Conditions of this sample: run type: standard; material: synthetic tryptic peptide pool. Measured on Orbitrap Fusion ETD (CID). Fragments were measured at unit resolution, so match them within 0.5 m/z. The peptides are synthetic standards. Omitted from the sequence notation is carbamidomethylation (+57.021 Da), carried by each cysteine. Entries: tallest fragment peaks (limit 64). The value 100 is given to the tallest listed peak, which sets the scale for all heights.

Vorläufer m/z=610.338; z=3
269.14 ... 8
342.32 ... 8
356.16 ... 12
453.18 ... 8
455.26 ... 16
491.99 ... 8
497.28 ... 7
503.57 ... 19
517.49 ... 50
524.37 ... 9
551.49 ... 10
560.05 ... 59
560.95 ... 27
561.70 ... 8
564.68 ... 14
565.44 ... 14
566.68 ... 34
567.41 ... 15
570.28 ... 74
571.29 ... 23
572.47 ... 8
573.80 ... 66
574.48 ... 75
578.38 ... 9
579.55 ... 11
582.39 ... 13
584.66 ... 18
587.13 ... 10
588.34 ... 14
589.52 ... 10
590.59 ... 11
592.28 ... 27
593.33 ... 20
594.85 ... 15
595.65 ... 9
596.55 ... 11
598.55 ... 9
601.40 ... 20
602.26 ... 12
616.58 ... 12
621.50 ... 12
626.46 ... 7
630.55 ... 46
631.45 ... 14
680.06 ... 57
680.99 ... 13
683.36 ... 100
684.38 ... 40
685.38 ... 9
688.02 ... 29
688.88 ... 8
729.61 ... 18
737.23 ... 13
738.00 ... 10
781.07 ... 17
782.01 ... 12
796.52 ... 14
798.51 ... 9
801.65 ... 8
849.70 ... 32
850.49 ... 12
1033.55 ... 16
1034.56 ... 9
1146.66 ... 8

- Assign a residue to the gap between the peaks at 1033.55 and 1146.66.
  A gap of 113.11 fits leucine or isoleucine (L/I), residue mass 113.08.

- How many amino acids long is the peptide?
  Number of residues: 16.

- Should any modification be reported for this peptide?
  Negative.

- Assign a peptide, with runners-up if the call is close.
  LTHLLGPDWLLDVSHL
Reliability: firm, 99%
Also possible: -

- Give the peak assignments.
  269.14  y2
356.16  y3
455.26  y4
570.28  y5
683.36  y6
342.32  y6^2+
796.52  y7
491.99  y8^2+
626.46  y11^2+
578.38  b5
1033.55  b9
517.49  b9^2+
1146.66  b10
573.80  b10^2+
630.55  b11^2+
688.02  b12^2+
781.07  b14^2+
849.70  b15^2+
621.50  b11-18^2+
571.29  y5 iso1
684.38  y6 iso1
1034.56  b9 iso1

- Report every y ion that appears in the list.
  y2, y3, y4, y5, y6, y7, y8 and y11.

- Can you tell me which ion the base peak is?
  The m/z 683.36 peak is y6, meaning the last 6 residues (LDVSHL), charge 1+.

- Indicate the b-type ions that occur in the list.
  b5, b9, b10, b11, b12, b14 and b15.